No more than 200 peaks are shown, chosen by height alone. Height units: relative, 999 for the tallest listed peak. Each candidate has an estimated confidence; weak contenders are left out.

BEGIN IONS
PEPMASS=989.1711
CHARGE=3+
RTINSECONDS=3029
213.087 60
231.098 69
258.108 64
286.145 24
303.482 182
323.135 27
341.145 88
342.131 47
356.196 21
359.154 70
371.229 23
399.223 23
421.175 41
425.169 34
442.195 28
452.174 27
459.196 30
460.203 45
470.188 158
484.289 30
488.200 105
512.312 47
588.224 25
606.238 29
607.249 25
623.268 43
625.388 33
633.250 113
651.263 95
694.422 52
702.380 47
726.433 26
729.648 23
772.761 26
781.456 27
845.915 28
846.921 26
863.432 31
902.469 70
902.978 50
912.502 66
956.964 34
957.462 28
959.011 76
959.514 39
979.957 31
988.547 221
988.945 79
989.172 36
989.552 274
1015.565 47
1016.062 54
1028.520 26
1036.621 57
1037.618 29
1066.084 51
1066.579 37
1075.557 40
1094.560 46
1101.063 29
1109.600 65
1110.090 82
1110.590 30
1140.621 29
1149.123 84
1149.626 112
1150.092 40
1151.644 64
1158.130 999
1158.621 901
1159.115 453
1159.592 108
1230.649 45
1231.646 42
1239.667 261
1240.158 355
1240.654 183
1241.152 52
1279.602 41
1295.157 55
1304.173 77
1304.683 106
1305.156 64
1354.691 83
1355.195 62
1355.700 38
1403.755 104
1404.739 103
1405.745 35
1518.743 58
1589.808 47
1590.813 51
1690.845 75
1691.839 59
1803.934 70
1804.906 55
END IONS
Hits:
#1 GAETEYPSTLILTADHDDRVSPLHSLK | 0.99
Mods: none; Error: +2.9 ppm; Bond coverage: 18 of 26; Precursor neutral mass: 2964.491 Da; Order not shown by the fragments: G1-E3, H16-D17, R19-V20, P22-L23, H24-K27
Peaks accounted for: ET-H2O internal at 213.09 | ET internal at 231.10 | b3+ at 258.11 | b4-H2O+ at 341.15 | b4+ at 359.15 | PSTL internal at 399.22 | a5+ at 460.20 | b5-H2O+ at 470.19 | y4+ at 484.29 | b5+ at 488.20 | a6+ at 623.27 | PSTLIL internal at 625.39 | b6-H2O+ at 633.25 | b6+ at 651.26 | y6+ at 694.42 | y12++ at 702.38 | y7+ at 781.46 | y15++ at 845.92 | y16++ at 902.47 | y16++ 13C at 902.98 | y17++ at 959.01 | y17++ 13C at 959.51 | parent+++ at 989.17 | y18++ at 1015.57 | y18++ 13C at 1016.06 | y9+ at 1036.62 | y9+ 13C at 1037.62 | y19++ at 1066.08 | y19++ 13C at 1066.58 | y20-NH3++ at 1101.06 | y20++ at 1109.60 | y21-H2O++ at 1149.12 | y21-H2O++ 13C at 1149.63 | y10+ at 1151.64 | y21++ at 1158.13 | y22-H2O++ at 1230.65 | y22++ at 1239.67 | y22++ 13C at 1240.16 | y22++ 13C2 at 1240.65 | y22++ 13C3 at 1241.15 | y23-H2O++ at 1295.16 | y23++ at 1304.17 | y23++ 13C at 1304.68 | y24++ at 1354.69 | y24++ 13C at 1355.20 | y24++ 13C2 at 1355.70 | y12+ at 1403.76 | y13+ at 1518.74 | y14+ at 1589.81 | y14+ 13C at 1590.81 | y15+ at 1690.85 | y15+ 13C at 1691.84 | y16+ at 1803.93

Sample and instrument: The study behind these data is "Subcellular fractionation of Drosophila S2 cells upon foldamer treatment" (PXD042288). Origin (species): Drosophila melanogaster. Sample conditions: material: cultured cells; medium: Schneider's Drosophila medium; time: 48 h. The protease here was trypsin. Peptides were fragmented with HCD and the spectra were recorded on Q Exactive HF.